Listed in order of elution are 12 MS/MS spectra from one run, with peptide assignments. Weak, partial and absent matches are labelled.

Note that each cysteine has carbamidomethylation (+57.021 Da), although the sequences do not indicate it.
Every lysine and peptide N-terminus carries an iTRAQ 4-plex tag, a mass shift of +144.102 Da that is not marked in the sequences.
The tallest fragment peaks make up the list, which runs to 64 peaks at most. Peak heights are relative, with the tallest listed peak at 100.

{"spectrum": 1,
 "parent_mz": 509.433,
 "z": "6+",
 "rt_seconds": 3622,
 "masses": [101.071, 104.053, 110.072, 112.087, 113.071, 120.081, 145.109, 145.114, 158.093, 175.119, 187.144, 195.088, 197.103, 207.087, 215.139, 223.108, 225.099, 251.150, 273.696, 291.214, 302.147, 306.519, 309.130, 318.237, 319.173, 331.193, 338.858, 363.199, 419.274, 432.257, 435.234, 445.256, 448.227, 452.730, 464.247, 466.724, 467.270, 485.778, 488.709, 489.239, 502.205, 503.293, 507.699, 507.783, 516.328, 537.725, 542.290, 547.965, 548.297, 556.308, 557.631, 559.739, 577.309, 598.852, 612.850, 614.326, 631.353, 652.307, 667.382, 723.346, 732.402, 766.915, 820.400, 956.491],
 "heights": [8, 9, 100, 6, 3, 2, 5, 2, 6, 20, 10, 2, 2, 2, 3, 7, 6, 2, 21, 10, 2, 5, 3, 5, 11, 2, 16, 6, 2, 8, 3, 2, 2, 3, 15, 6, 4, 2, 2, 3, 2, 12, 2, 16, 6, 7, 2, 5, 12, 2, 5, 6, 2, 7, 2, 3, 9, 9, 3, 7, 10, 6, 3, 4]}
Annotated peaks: 110.07 (Imm-H); 175.12 (y1); 507.78 (b6-H3PO4++); 503.29 (y5); 319.17 (y3); 732.40 (y7); 187.14 (internal-IT-CO); 631.35 (y6); 432.26 (y4); 101.07 (Imm-Q); 766.92 (b11-H3PO4++); 158.09 (y1-NH3); 112.09 (Imm-R-NH3); 225.10 (internal-SH); 145.11 (cleaved tag); 956.49 (y9); 309.13 (internal-HGN); 435.23 (y8++); 614.33 (y6-NH3); 215.14 (internal-IT); 195.09 (internal-HG); 556.31 (b7-H3PO4++); 612.85 (b8-H3PO4++); 207.09 (internal-SH-H2O); 331.19 (b3++); 302.15 (y3-NH3); 197.10 (internal-SH-CO); 251.15 (internal-LH)
Call: EKDRQS(ph)PLHGNHITISHTQAIGSR selected as M+1 (prob. 99%)

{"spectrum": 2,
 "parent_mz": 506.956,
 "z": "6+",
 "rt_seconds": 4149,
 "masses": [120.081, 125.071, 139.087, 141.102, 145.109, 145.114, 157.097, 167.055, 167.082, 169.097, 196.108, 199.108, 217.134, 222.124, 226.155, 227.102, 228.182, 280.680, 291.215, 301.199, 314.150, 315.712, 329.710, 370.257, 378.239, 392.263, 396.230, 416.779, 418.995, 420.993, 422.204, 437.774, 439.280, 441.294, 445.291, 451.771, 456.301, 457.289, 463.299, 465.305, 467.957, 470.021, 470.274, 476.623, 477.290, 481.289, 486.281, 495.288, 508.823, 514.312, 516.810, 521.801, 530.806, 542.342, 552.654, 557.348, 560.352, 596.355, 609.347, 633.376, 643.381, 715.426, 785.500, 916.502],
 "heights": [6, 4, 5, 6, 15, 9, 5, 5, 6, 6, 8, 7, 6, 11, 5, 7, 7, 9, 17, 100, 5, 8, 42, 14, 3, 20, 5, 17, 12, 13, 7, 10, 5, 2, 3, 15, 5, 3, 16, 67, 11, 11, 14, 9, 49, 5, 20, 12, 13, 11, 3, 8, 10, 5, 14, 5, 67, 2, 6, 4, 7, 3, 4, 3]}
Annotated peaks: 465.31 (y6++); 560.35 (y4); 477.29 (b10+++); 329.71 (b4++); 486.28 (b7-H2O++); 392.26 (y2); 291.22 (y1); 416.78 (y5++); 463.30 (y3); 145.11 (cleaved tag); 451.77 (b6++); 370.26 (internal-PK); 508.82 (y7++); 495.29 (b7++); 530.81 (b8++); 280.68 (y4++); 521.80 (b8-H2O++); 120.08 (Imm-F); 141.10 (internal-AP-CO); 169.10 (internal-AP); 557.35 (y8++); 439.28 (internal-SPK-H2O); 542.34 (y4-H2O); 456.30 (y6-H2O++); 445.29 (y3-H2O); 457.29 (internal-SPK); 715.43 (b10++); 378.24 (b5++); 441.29 (internal-APK)
Call: SGPKPFSAPKPQTS(ph)PSPKPATK selected as M+1 (prob. 65%) / SGPKPFS(ph)APKPQTSPSPKPATK selected as M+1 (prob. 15%) / SGPKPFSAPKPQT(ph)SPSPKPATK selected as M+1 (prob. 15%)
Too few site-determining ions to place the modification firmly.

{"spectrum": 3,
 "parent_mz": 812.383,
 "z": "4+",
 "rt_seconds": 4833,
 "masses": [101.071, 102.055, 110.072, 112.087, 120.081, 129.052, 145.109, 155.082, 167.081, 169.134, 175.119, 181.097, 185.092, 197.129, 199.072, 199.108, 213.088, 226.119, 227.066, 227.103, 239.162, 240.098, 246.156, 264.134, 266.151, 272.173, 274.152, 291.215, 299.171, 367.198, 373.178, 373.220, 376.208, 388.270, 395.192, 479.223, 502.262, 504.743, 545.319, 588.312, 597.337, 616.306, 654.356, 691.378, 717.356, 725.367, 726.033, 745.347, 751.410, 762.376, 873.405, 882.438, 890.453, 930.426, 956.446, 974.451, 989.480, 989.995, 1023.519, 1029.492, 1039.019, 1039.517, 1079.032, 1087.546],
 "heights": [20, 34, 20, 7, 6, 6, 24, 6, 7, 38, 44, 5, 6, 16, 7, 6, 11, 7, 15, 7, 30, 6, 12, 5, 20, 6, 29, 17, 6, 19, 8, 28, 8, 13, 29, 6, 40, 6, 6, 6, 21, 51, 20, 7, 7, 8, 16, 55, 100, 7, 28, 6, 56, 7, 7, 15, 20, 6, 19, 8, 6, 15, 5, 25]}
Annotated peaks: 751.41 (y7); 890.45 (y15++); 745.35 (b5); 616.31 (b4); 175.12 (y1); 502.26 (b3); 169.13 (internal-PV-CO); 102.06 (Imm-E); 274.15 (b1); 373.22 (b2); 873.41 (b6); 1087.55 (y19-H3PO4++); 145.11 (cleaved tag); 597.34 (y5); 654.36 (y6); 989.48 (y17-H3PO4++); 101.07 (Imm-Q); 1023.52 (y10); 197.13 (internal-PV); 974.45 (b7); 1039.52 (y18-H3PO4++ 13C); 246.16 (a1); 376.21 (y7++); 717.36 (a5); 226.12 (internal-QP); 227.10 (internal-EP); 112.09 (Imm-R-NH3); 956.45 (b7-H2O); 1039.02 (y18-H3PO4++); 588.31 (a4); 155.08 (internal-PG); 545.32 (internal-KGSQ); 299.17 (y5++); 199.11 (internal-TP); 181.10 (internal-TP-H2O)
Call: EVENEQTPVS(ph)EPEEEKGSQPGPPVER selected as M+1 (prob. 98%)

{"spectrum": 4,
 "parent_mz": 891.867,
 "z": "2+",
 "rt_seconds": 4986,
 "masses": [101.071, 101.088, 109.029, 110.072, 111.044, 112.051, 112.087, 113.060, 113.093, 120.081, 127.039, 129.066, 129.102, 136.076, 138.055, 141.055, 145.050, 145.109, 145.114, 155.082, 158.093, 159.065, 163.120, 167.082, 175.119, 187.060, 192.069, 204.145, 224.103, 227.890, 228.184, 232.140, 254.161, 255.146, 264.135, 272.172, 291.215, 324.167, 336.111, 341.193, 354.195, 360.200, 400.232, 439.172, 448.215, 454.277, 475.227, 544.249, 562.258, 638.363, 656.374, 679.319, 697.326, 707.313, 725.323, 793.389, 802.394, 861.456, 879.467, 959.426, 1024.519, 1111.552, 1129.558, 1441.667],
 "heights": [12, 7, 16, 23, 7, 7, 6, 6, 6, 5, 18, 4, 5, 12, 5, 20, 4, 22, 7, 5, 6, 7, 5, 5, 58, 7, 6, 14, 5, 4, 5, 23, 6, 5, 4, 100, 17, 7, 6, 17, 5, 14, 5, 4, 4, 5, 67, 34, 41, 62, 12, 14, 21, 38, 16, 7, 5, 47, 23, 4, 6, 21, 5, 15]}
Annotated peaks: 272.17 (y2); 475.23 (b3); 638.36 (y6-H3PO4); 175.12 (y1); 562.26 (b4); 707.31 (b5-H2O); 544.25 (b4-H2O); 232.14 (b1); 145.11 (cleaved tag); 697.33 (a5); 341.19 (y3-H3PO4); 725.32 (b5); 360.20 (b2); 204.15 (a1); 101.07 (Imm-Q); 136.08 (Imm-Y); 112.09 (Imm-R-NH3); 158.09 (y1-NH3); 254.16 (y2-H2O); 454.28 (y4-H3PO4); 155.08 (internal-PG); 255.15 (y2-NH3); 959.43 (y9-H3PO4); 439.17 (y3)
Call: SQDSYPGS(ph)PSLS(ph)PR selected as M+1 (prob. 98%)

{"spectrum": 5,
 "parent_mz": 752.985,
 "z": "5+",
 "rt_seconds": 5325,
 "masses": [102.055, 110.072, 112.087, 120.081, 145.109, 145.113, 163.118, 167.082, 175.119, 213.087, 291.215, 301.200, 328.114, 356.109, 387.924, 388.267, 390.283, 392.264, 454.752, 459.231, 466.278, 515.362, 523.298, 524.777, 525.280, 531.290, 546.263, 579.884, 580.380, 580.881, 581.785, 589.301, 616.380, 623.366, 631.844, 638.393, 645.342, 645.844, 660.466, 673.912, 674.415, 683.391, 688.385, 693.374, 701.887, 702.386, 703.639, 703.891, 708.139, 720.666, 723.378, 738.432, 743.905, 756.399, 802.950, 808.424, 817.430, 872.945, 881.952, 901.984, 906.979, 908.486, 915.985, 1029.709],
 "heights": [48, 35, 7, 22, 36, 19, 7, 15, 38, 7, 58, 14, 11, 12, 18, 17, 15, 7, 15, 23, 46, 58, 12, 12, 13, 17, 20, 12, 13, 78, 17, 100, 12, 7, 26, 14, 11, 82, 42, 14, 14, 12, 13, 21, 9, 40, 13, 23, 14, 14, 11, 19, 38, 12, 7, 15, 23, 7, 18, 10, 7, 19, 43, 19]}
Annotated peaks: 589.30 (b8++); 645.84 (b9++); 580.88 (y6++); 291.22 (y1); 515.36 (y5++); 102.06 (Imm-E); 660.47 (y3); 702.39 (b10++); 743.91 (b11-H2O++); 145.11 (cleaved tag); 817.43 (b12++); 459.23 (b3); 693.37 (b10-H2O++); 546.26 (b4); 738.43 (y9++); 1029.71 (y5); 881.95 (b13++); 808.42 (b12-H2O++); 674.42 (y8++ 13C); 673.91 (y8++); 638.39 (y7++); 525.28 (b7++ 13C); 616.38 (internal-TKEI); 524.78 (b7++); 901.98 (y12-H3PO4++); 802.95 (y10++); 872.95 (b13-H2O++)
Call: QADSETKEIITEEPS(ph)EEEADMPKPKK selected as M+1 (prob. 65%) / QADSETKEIIT(ph)EEPSEEEADMPKPKK selected as M+1 (prob. 35%)
Too few site-determining ions to place the modification firmly.

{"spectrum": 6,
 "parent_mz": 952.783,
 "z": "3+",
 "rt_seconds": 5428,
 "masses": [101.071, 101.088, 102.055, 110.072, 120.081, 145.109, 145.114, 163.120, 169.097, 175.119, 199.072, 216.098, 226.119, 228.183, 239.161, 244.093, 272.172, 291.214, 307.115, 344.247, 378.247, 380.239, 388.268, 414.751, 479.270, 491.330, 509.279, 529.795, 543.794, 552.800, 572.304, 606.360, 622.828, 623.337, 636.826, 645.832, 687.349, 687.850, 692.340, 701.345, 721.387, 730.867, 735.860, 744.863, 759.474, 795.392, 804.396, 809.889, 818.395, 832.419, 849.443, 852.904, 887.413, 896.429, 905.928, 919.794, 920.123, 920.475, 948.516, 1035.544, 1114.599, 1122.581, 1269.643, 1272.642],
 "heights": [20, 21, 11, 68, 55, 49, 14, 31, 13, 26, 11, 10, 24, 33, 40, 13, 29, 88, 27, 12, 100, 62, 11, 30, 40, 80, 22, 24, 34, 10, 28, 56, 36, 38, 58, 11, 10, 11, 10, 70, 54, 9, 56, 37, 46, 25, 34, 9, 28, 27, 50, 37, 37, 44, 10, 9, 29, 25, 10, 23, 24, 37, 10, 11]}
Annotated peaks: 378.25 (y2); 291.21 (y1); 491.33 (y3); 701.35 (b10-H3PO4++); 380.24 (b4++); 636.83 (b9-H3PO4++); 606.36 (y4); 120.08 (Imm-F); 721.39 (y5); 849.44 (y6); 145.11 (cleaved tag); 759.47 (b4); 479.27 (b6-H3PO4++); 744.86 (b11-H3PO4++); 1122.58 (y9); 543.79 (b7-H3PO4++); 414.75 (b5-H3PO4++); 920.12 (parent-H3PO4+++ 13C); 818.40 (b12-H3PO4++); 572.30 (b8-H3PO4++); 832.42 (y6-NH3); 1035.54 (y8); 101.07 (Imm-Q); 244.09 (internal-QD); 1272.64 (b9-H3PO4); 102.06 (Imm-E); 1269.64 (y10); 948.52 (y7); 216.10 (internal-QD-CO); 919.79 (parent-H3PO4+++)
Call: ARKDS(ph)EEGEESFSSVQDDLSK selected as M+1 (prob. 99%)

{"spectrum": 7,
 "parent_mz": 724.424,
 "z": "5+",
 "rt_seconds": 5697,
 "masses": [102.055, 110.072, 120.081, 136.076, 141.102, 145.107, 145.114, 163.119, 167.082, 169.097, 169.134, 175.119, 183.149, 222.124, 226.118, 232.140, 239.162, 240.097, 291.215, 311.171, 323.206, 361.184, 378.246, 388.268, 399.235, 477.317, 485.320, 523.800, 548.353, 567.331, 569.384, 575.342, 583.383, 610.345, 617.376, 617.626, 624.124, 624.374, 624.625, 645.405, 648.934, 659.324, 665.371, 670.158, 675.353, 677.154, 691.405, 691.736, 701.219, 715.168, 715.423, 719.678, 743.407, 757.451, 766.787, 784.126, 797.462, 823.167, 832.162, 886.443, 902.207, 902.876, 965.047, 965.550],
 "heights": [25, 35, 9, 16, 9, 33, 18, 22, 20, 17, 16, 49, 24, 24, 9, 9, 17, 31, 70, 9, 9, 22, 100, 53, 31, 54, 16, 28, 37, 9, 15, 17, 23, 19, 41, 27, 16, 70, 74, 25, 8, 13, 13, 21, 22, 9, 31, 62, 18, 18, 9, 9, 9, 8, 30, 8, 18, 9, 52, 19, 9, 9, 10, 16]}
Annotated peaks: 378.25 (y2); 291.22 (y1); 477.32 (y3); 832.16 (b18+++); 548.35 (y4); 766.79 (b16+++); 102.06 (Imm-E); 645.41 (y5); 361.18 (b2); 239.16 (y3++); 665.37 (b10++); 743.41 (b6); 232.14 (b1); 902.21 (b20+++); 323.21 (y5++)
Call: SEPVSVQKGEPKEVVKPVPITS(ph)PAVSK selected as M+1 (prob. 75%) / SEPVSVQKGEPKEVVKPVPIT(ph)SPAVSK selected as M+1 (prob. 10%)
Too few site-determining ions to place the modification firmly.

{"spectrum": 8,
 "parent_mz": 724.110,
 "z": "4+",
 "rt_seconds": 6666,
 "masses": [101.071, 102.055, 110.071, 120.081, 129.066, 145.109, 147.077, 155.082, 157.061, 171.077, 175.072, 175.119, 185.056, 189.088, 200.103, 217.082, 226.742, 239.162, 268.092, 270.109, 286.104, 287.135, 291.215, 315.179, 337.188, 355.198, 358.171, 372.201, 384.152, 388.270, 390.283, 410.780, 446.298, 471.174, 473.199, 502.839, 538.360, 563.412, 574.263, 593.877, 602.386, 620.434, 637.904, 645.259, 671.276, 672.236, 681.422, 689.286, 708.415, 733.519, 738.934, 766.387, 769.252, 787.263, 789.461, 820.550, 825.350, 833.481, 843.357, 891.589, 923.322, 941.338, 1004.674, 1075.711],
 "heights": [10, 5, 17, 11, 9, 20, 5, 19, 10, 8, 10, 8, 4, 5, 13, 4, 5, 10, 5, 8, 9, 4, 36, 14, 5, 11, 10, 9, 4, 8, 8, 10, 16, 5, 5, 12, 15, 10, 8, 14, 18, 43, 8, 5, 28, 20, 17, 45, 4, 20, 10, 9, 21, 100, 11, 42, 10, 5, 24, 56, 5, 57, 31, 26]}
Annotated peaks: 787.26 (b6); 941.34 (b8); 891.59 (y6); 689.29 (b6-H3PO4); 620.43 (y3); 820.55 (y5); 291.22 (y1); 1004.67 (y7); 1075.71 (y8); 843.36 (b8-H3PO4); 769.25 (b6-H2O); 672.24 (b5); 145.11 (cleaved tag); 733.52 (y4); 155.08 (internal-PG); 602.39 (y9++); 681.42 (y11++); 446.30 (y6++); 538.36 (y8++); 315.18 (b2-H3PO4); 593.88 (y9-NH3++); 200.10 (internal-AQ); 502.84 (y7++); 789.46 (y13++); 355.20 (internal-PGLS); 563.41 (y2); 175.07 (internal-SS); 410.78 (y5++); 738.93 (y12++); 101.07 (Imm-Q); 157.06 (internal-SS-H2O); 358.17 (internal-SAQA); 372.20 (b3-H3PO4); 637.90 (y10++); 171.08 (internal-ST-H2O); 574.26 (b5-H3PO4); 270.11 (internal-DPG); 189.09 (internal-ST); 147.08 (internal-SS-CO); 923.32 (b8-H2O); 217.08 (internal-TD); 287.14 (internal-SAQ)
Call: TS(ph)GSDDPGLSSSTDSAQALASLGKK selected as M+1 (prob. 65%) / T(ph)SGSDDPGLSSSTDSAQALASLGKK selected as M+1 (prob. 25%) / TSGS(ph)DDPGLSSSTDSAQALASLGKK selected as M+1 (prob. 5%)
Too few site-determining ions to place the modification firmly.

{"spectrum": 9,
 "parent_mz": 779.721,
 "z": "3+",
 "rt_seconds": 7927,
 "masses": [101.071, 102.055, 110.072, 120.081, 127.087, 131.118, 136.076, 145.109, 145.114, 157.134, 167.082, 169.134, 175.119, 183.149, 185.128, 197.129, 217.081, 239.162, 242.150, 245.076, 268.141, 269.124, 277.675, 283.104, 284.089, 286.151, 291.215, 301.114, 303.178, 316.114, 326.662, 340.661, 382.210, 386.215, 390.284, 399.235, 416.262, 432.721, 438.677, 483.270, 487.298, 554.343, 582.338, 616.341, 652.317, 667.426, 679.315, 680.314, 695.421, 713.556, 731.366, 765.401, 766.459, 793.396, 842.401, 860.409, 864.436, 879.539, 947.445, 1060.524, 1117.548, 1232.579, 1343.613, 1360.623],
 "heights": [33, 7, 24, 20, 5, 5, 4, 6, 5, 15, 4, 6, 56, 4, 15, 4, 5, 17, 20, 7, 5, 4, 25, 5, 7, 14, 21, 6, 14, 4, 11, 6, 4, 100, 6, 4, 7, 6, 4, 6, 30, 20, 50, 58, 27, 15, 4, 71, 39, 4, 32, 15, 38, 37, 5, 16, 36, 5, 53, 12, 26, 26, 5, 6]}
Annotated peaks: 386.22 (b3-H3PO4); 680.31 (b5); 616.34 (y5); 175.12 (y1); 947.45 (y8); 582.34 (b5-H3PO4); 695.42 (b6-H3PO4); 766.46 (b7-H3PO4); 793.40 (b6); 864.44 (b7); 101.07 (Imm-Q); 731.37 (y6); 487.30 (y4); 652.32 (a5); 1232.58 (y11); 1117.55 (y10); 242.15 (internal-LQ); 860.41 (y7); 157.13 (internal-IA-CO); 765.40 (a6); 185.13 (internal-IA); 303.18 (y2); 286.15 (y2-NH3); 1060.52 (y9); 416.26 (y3); 102.06 (Imm-E); 245.08 (internal-ED); 301.11 (internal-QN(deam)G); 145.11 (cleaved tag); 1360.62 (y12); 169.13 (internal-PV-CO); 483.27 (b4-H3PO4); 217.08 (internal-SE); 879.54 (b8-H3PO4); 1343.61 (y12-NH3); 842.40 (y7-H2O); 197.13 (internal-PV); 399.24 (y3-NH3); 316.11 (internal-DEA)
Call: T(ph)ASPVIALQN(deam)GLSEDEALQR (prob. 90%)

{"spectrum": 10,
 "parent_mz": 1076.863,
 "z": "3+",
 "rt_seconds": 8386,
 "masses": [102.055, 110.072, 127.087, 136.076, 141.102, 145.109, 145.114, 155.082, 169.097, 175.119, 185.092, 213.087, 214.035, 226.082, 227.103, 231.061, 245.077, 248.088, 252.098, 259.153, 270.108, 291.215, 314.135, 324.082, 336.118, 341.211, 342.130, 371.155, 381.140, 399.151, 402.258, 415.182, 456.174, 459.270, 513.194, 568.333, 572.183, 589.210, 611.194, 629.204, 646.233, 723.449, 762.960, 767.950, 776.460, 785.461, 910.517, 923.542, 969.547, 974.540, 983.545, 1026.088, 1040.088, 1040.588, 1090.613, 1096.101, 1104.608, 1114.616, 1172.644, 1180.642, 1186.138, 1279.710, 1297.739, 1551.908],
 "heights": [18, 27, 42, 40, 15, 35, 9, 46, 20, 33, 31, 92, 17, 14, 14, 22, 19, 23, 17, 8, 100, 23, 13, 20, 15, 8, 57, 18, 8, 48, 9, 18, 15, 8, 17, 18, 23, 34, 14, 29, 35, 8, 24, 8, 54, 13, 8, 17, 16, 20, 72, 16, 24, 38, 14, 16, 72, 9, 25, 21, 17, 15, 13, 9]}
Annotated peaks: 270.11 (internal-GPD); 1104.61 (b17-H3PO4++); 983.55 (b15-H3PO4++); 342.13 (internal-PDE); 776.46 (b11-H3PO4++); 399.15 (internal-GPDE); 136.08 (Imm-Y); 1040.59 (b16-H3PO4++ 13C); 646.23 (y6); 145.11 (cleaved tag); 589.21 (y5); 629.20 (y6-NH3); 1040.09 (b16-H3PO4++); 572.18 (y5-NH3); 248.09 (y2); 231.06 (y2-NH3); 1180.64 (b9-H3PO4); 568.33 (b4-H3PO4); 102.06 (Imm-E); 415.18 (internal-PSTE); 1186.14 (b18-H3PO4++); 923.54 (b7-H3PO4); 1279.71 (b10-H3PO4); 456.17 (internal-PDEN); 1551.91 (b11-H3PO4); 402.26 (b2); 341.21 (b5-H3PO4++)
Call: RTPS(ph)LLEQEVKPSTELEYLGPDEND selected as M+1 (prob. 95%)

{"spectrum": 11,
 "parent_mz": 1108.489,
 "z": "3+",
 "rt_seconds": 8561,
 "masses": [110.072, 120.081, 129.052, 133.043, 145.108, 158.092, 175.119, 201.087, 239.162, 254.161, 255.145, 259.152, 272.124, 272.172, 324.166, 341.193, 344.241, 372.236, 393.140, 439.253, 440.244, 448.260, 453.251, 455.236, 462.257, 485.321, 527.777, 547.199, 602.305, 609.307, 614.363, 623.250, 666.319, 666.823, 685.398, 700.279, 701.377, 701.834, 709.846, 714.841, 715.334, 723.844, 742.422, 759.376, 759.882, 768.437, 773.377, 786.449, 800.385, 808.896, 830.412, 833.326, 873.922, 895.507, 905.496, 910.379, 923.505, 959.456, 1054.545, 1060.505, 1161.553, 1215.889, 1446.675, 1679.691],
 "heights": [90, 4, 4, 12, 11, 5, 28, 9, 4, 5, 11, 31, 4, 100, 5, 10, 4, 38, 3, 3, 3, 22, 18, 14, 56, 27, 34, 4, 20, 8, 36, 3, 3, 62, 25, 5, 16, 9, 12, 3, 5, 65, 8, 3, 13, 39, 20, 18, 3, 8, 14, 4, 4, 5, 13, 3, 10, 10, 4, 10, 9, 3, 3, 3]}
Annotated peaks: 272.17 (y2); 110.07 (Imm-H); 723.84 (b11++); 666.82 (b10++); 462.26 (b7++); 768.44 (b6-H2O); 372.24 (b2); 614.36 (b4); 527.78 (b8++); 259.15 (b1); 175.12 (y1); 485.32 (b3); 685.40 (b5); 602.31 (y5-H3PO4); 773.38 (b12++); 786.45 (b6); 453.25 (b7-H2O++); 701.38 (y6-H3PO4); 830.41 (y7-H3PO4); 455.24 (y4-H3PO4); 905.50 (b7-H2O); 133.04 (Imm-C(cam)); 255.15 (y2-NH3); 145.11 (cleaved tag); 1060.51 (y9-H3PO4); 341.19 (y3-H3PO4); 923.51 (b7); 959.46 (y8-H3PO4); 201.09 (internal-EA); 1161.55 (y10-H3PO4); 808.90 (b13++); 609.31 (b9++); 715.33 (b11-NH3++); 254.16 (y2-H2O); 895.51 (a7); 700.28 (y5); 158.09 (y1-NH3); 1054.55 (b8); 547.20 (internal-HMYD); 344.24 (a2); 272.12 (internal-AEA); 120.08 (Imm-F); 1446.68 (b11); 800.39 (b13-NH3++); 393.14 (internal-YDN); 910.38 (y7-H2O); 714.84 (b11-H2O++)
Call: NIIEATHMYDNVAEACSTTEEVFNS(ph)PR selected as M+1 (prob. 99%)

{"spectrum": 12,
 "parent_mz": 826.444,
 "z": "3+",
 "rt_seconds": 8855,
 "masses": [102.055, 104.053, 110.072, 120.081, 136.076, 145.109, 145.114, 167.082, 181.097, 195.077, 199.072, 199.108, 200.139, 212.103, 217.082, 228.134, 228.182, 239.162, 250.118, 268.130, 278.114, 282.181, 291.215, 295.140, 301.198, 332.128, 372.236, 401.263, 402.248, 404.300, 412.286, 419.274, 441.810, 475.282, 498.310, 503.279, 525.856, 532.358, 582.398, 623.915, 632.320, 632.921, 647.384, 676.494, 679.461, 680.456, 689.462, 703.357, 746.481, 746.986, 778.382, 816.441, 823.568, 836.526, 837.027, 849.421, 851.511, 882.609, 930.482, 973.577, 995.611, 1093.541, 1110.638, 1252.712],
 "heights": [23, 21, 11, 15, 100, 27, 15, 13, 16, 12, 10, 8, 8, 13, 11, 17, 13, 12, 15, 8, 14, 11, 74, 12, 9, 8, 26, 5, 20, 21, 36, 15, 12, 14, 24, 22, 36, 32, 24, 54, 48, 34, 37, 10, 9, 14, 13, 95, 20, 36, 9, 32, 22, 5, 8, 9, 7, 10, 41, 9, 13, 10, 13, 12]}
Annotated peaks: 136.08 (Imm-Y); 703.36 (b5); 291.22 (y1); 632.32 (b4); 930.48 (b7); 412.29 (y4++); 816.44 (b6); 145.11 (cleaved tag); 372.24 (b2); 498.31 (y6++); 102.06 (Imm-E); 503.28 (b3); 823.57 (y4); 104.05 (Imm-M); 404.30 (y2); 228.13 (internal-IN); 250.12 (internal-NY-CO); 120.08 (Imm-F); 475.28 (a3); 278.11 (internal-NY); 1110.64 (y7); 995.61 (y6); 1252.71 (y9); 676.49 (y3); 1093.54 (b8); 200.14 (internal-IN-CO); 332.13 (internal-MEA)
Call: LNMEAINYMAADGDFKIK selected as M+1 (prob. 99%)

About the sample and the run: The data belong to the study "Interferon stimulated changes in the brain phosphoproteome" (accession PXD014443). Organism(s): Mus musculus. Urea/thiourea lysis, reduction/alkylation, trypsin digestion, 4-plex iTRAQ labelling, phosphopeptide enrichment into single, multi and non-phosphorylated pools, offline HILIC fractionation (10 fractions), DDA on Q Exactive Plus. Sample conditions: material: primary astrocytes; extract: singly phosphorylated peptides; fraction: 2. Enzyme used for proteolysis: trypsin.